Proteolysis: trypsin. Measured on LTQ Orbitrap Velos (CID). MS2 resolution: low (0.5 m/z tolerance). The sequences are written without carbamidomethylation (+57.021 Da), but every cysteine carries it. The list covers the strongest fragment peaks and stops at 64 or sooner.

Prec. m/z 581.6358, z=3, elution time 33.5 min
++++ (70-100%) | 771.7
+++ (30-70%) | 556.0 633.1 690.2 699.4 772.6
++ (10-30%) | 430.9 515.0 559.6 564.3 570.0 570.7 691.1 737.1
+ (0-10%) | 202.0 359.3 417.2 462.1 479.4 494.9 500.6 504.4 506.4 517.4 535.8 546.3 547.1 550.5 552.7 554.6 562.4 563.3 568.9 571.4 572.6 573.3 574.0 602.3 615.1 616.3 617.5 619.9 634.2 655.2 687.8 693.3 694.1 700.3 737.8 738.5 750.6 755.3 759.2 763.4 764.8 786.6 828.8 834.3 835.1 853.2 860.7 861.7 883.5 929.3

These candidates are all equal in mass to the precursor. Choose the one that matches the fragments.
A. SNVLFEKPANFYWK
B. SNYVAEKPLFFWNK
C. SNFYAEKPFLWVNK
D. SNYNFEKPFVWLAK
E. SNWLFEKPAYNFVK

Answer: D
Totals of matched b and y ions: 5 for A, 4 for B, 5 for C, 16 for D and 3 for E.

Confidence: 0.99
Assigned peaks:
202.0 b2
430.9 y7 2+
494.9 y8 2+
515.0 y12 3+
517.4 y4
559.6 y9 2+
564.3 b9 2+
616.3 y5
633.1 y10 2+
690.2 y11 2+
755.3 b6
771.7 y12 2+
883.5 b7